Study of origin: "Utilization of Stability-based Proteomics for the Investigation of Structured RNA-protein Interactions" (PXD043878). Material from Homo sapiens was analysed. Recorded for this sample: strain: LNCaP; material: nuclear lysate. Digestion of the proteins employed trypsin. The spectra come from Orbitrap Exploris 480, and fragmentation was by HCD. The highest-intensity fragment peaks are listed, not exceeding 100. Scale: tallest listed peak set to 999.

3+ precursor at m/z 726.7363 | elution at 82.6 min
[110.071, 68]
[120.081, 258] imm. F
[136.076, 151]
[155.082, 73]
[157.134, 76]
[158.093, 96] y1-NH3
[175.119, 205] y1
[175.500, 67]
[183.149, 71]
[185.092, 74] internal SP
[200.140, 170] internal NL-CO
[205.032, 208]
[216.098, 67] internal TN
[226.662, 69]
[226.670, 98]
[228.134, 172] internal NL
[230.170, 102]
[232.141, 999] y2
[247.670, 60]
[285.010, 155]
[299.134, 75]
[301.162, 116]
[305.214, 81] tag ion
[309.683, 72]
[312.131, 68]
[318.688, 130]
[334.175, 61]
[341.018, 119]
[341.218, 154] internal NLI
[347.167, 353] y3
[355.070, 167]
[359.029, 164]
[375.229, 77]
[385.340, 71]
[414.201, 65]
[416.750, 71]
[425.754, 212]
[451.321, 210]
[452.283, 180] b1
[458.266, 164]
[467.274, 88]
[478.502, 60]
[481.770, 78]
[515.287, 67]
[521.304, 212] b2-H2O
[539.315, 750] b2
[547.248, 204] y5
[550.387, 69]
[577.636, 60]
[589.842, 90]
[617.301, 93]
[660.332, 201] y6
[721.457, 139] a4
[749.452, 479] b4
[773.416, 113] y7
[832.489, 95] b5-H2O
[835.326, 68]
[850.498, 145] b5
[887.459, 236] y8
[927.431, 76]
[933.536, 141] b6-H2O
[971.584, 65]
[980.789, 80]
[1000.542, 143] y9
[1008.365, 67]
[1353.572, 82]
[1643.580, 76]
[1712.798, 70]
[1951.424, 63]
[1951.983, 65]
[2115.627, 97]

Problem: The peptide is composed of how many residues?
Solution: Length: 17 residues.

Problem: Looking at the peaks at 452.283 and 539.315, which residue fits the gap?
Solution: Gap 87.032: serine (S), residue mass 87.032.

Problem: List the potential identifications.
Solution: {"(+304.21)-FSPLTTNLINLLAEN(+0.98)GR": "99%"}

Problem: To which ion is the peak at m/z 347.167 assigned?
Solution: m/z: 347.167 | Ion: y3 | Description: the last 3 residues (NGR), charge 1+

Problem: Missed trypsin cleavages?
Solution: Missed sites: 0.